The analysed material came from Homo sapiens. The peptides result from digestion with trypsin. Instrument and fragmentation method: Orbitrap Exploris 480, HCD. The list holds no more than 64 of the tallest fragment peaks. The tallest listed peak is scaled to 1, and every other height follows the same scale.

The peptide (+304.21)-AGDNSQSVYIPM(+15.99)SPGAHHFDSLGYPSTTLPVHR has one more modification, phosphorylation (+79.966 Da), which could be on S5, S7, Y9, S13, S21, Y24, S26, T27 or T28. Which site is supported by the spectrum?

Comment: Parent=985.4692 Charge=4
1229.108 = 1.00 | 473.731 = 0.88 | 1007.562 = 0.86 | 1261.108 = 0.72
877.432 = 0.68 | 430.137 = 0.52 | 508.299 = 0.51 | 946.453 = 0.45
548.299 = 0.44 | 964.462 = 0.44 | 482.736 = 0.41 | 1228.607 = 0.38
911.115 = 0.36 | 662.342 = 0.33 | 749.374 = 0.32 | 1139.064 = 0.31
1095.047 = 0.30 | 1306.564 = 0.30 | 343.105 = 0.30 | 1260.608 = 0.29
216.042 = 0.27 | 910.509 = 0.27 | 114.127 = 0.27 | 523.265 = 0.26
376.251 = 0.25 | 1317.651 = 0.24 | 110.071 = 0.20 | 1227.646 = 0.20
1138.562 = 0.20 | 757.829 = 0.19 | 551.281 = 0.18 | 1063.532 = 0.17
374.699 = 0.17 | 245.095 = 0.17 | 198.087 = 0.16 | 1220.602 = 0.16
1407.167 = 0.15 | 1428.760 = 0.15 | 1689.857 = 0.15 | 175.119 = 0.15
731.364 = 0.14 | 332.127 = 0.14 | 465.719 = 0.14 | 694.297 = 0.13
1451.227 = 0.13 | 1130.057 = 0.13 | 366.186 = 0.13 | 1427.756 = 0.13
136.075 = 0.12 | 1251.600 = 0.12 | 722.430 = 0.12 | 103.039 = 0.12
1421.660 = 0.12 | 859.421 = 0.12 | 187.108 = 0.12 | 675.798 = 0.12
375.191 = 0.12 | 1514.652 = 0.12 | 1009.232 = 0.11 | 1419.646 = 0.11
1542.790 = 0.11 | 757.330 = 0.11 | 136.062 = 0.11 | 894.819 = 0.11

Ion(s) b7 at 964.462 and b8 at 1063.532: match for Y9, no match for S7. Modification at Y9 explains b5 at 749.374, b6 at 877.432 and b7 at 964.462; modification at S5 does not. Y9 accounts for y21++ at 1138.562, y23++ at 1260.608 and b9 at 1306.564, which S13 cannot do. The site is Y9: (+304.21)-AGDNSQSVY(+79.97)IPM(+15.99)SPGAHHFDSLGYPSTTLPVHR.

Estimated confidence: 99%
Explained peaks: 110.07 immonium H, 136.08 immonium Y, 175.12 y1, 187.11 int. SV, 216.04 immonium Y(ph), 245.10 int. PM(+15.99), 332.13 int. PM(+15.99)S, 343.11 int. VY(+79.97), 376.25 b1, 430.14 int. SVY(+79.97), 508.30 y4, 548.30 b3, 662.34 b4, 722.43 y6, 731.36 b5-H2O, 749.37 b5, 859.42 b6-H2O, 877.43 b6, 910.51 y8, 946.45 b7-H2O, 964.46 b7, 1007.56 y9, 1063.53 b8, 1095.05 y20++, 1130.06 y21-NH3++, 1138.56 y21++, 1139.06 y21++ isotope, 1227.65 y11, 1228.61 y23-CH4SO++, 1229.11 y23-CH4SO++ isotope, 1251.60 y23-H2O++, 1260.61 y23++, 1261.11 y23++ isotope, 1306.56 b9, 1419.65 b10, 1427.76 y13, 1428.76 y13 isotope, 1542.79 y14, 1689.86 y15